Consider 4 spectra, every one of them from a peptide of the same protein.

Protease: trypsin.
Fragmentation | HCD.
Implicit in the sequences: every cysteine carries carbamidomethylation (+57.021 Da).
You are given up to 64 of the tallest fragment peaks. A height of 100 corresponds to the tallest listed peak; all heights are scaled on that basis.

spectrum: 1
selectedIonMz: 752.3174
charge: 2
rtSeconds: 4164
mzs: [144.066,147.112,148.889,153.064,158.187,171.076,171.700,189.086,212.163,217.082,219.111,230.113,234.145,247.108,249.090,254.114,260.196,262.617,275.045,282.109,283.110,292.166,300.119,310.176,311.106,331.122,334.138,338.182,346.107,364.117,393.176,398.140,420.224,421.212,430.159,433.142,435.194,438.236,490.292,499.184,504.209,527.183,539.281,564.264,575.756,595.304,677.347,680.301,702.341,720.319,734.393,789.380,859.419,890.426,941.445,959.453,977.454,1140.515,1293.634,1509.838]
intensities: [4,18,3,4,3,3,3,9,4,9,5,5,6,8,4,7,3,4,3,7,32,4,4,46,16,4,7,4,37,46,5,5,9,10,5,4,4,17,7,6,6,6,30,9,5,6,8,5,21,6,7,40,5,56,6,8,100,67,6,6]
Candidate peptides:
* DTM[Oxidation]YSTSYTQYK, 0.99
Fragment annotation:
147.112 y(1)
310.176 y(2)
438.236 y(3)
539.281 y(4)
702.341 y(5)
789.380 y(6)
890.426 y(7)
977.454 y(8)
1140.515 y(9)
217.082 b(2)
364.117 b(3)
527.183 b(4)
292.166 y(2)-18
420.224 y(3)-18
421.212 y(3)-17
959.453 y(8)-18
300.119 b(3)-64
346.107 b(3)-18
189.086 a(2)
499.184 a(4)
720.319 p-64(2+)
230.113 internal TQ
249.090 internal TM[Oxidation]
283.110 internal M[Oxidation]Y-28
311.106 internal M[Oxidation]Y
393.176 internal YTQ
398.140 internal M[Oxidation]YS
Apparently also in the isolation window: GDQEIHSLM[Oxidation]DSM[Oxidation]QAISQDSK (3+), giving y(2) 234.145, b(4) 430.159, y(5) 564.264, y(6) 677.347, b(6) 680.301

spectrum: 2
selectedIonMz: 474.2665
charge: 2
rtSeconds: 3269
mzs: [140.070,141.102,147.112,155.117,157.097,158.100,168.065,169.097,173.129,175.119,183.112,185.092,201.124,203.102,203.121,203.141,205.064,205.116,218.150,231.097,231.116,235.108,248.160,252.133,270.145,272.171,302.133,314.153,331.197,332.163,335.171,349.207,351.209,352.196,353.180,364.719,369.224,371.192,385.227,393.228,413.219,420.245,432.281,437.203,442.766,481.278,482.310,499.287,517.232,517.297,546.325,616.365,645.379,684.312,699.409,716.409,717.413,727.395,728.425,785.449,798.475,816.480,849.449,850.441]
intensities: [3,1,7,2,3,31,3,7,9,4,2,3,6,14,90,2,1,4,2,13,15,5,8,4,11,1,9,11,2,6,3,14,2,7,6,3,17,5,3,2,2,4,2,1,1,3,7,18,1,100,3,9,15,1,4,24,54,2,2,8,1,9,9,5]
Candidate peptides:
* MVTVPATTK, 0.99
Fragment annotation:
147.112 y(1)
248.160 y(2)
349.207 y(3)
420.245 y(4)
517.297 y(5)
616.365 y(6)
717.413 y(7)
816.480 y(8)
231.116 b(2)
332.163 b(3)
331.197 y(3)-18
499.287 y(5)-18
699.409 y(7)-18
798.475 y(8)-18
314.153 b(3)-18
413.219 b(4)-18
203.121 a(2)
141.102 internal PA-28
169.097 internal PA
173.129 internal VT-28
183.112 internal VT-18
185.092 internal TT-18
201.124 internal VT
203.102 internal TT
252.133 internal PAT-18
270.145 internal PAT
371.192 internal PATT
Apparently also in the isolation window: TEAYIPPR (2+), giving y(1) 175.119, b(2) 231.097, y(2) 272.171, b(3) 302.133, y(3) 369.224, y(4) 482.310, y(6) 716.409

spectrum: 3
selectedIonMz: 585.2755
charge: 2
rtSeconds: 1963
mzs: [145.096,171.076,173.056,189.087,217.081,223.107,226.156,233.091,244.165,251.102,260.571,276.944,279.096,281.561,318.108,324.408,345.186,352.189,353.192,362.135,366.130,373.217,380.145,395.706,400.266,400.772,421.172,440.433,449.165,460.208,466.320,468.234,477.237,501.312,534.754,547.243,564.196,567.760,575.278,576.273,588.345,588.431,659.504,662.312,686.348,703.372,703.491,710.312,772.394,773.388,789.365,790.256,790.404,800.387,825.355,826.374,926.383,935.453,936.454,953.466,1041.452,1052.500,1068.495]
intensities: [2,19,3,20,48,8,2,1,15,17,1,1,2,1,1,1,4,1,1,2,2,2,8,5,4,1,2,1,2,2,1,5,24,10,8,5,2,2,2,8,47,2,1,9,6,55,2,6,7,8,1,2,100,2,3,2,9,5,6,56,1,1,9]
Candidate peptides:
* TDYSDSTRPK, 0.99
Fragment annotation:
244.165 y(2)
400.266 y(3)
501.312 y(4)
588.345 y(5)
703.372 y(6)
352.189 y(6)(2+)
790.404 y(7)
395.706 y(7)(2+)
953.466 y(8)
477.237 y(8)(2+)
1068.495 y(9)
534.754 y(9)(2+)
217.081 b(2)
380.145 b(3)
926.383 b(8)
226.156 y(2)-18
686.348 y(6)-17
772.394 y(7)-18
935.453 y(8)-18
468.234 y(8)-18(2+)
362.135 b(3)-18
449.165 b(4)-18
564.196 b(5)-18
189.087 a(2)
576.273 p-18(2+)
223.107 internal YS-28
233.091 internal YS-18
251.102 internal YS
279.096 internal DY
345.186 internal STR
366.130 internal DYS
936.454 y(8)-18 13C

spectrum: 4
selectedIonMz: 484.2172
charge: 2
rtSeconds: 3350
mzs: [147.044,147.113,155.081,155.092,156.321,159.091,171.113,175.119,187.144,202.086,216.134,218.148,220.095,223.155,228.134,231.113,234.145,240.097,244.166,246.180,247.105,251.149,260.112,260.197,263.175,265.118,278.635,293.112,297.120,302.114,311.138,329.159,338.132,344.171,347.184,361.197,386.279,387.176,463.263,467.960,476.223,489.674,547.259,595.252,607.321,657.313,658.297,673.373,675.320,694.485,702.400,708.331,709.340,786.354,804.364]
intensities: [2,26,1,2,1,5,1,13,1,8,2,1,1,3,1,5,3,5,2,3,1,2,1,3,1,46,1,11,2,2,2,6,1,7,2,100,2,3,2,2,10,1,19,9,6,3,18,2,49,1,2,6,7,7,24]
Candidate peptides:
* YEQADWR, 0.99
Fragment annotation:
175.119 y(1)
361.197 y(2)
476.223 y(3)
547.259 y(4)
675.320 y(5)
804.364 y(6)
293.112 b(2)
344.171 y(2)-17
657.313 y(5)-18
658.297 y(5)-17
329.159 y(5)-18(2+)
786.354 y(6)-18
265.118 a(2)
302.114 internal DW
159.091 Imm-W

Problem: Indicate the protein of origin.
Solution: Uncharacterized protein (B9G79_09575, A0A1Z3N8P0, Bdellovibrio bacteriovorus).

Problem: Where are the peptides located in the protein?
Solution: TDYSDSTRPK (91-100), MVTVPATTK (108-116), DTMYSTSYTQYK (147-158), YEQADWR (159-165).

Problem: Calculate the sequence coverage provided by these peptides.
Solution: Together they cover 38 out of 181 residues (21%).